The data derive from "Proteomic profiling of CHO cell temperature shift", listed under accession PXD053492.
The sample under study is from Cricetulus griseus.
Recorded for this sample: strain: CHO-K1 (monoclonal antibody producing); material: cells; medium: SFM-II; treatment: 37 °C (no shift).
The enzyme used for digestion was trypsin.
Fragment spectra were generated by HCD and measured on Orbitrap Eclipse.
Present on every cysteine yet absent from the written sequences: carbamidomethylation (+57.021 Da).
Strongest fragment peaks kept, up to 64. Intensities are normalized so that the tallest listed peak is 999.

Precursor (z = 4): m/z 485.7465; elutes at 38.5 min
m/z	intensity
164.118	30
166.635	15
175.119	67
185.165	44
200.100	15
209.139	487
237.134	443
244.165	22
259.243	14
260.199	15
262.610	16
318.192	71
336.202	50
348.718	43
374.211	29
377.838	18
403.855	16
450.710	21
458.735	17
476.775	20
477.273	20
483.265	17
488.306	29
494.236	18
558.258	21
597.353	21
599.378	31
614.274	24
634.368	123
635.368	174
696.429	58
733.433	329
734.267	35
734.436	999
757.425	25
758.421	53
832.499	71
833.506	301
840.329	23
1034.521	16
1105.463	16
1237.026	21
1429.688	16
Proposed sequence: RKNQDEESQEPPELLK
Assignment confidence: fairly confident
Modified residues: none
Chemical formula: C81H134N24O31
Calculated monoisotopic mass: 1938.9647 Da
Precursor error: -4.0 ppm
Backbone bonds with an ion: 6 of 15
Order not shown by the fragments: R1-E7, P12-L14, L15-K16
Labelled peaks:
y2	260.199
y5	599.378
y6	696.429
y6++	348.718
y8++	477.273
b7++	450.710
b8++	494.236
b9++	558.258
b10-NH3++	614.274
Apparently also in the isolation window: HVVFIAQR, 2+, precursor 485.28. Ions: y1 175.119, b2 237.134, b3 336.202, y5 634.368, y6 733.433, y7 832.499